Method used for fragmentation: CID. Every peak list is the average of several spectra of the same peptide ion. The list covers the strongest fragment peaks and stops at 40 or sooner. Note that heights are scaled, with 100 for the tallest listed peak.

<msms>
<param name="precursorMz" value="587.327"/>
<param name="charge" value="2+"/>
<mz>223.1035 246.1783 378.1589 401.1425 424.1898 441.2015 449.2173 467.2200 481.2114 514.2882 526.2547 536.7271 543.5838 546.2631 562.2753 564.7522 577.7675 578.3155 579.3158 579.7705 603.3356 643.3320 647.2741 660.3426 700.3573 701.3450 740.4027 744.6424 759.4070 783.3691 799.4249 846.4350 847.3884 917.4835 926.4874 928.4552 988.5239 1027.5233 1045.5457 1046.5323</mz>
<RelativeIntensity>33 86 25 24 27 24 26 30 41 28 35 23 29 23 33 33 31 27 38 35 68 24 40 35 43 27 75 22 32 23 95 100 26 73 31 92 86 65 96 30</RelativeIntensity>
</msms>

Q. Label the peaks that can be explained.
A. 246.1783 [y(2)+ +VK], 660.3426 [y(6)+], 759.4070 [y(7)+ +V], 846.4350 [y(8)+ +S], 917.4835 [y(9)+ +A], 988.5239 [y(10)+ +A], 1045.5457 [y(11)+ +G], 514.2882 [b(6)+], 643.3320 [b(7)+ +E], 700.3573 [b(8)+ +G], 799.4249 [b(9)+ +V], 928.4552 [b(10)+ +E], 1027.5233 [b(11)+ +V], 578.3155 [prec-H2O++], 1046.5323 [y(11)+ isotope]

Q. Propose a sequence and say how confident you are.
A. {"KGAASVEGVEVK": "high"}

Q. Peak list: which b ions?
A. b6, b7, b8, b9, b10 and b11.

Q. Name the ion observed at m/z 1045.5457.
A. The ion observed at m/z 1045.5457 is y(11)+. It represents the last 11 residues (GAASVEGVEVK), charge 1+.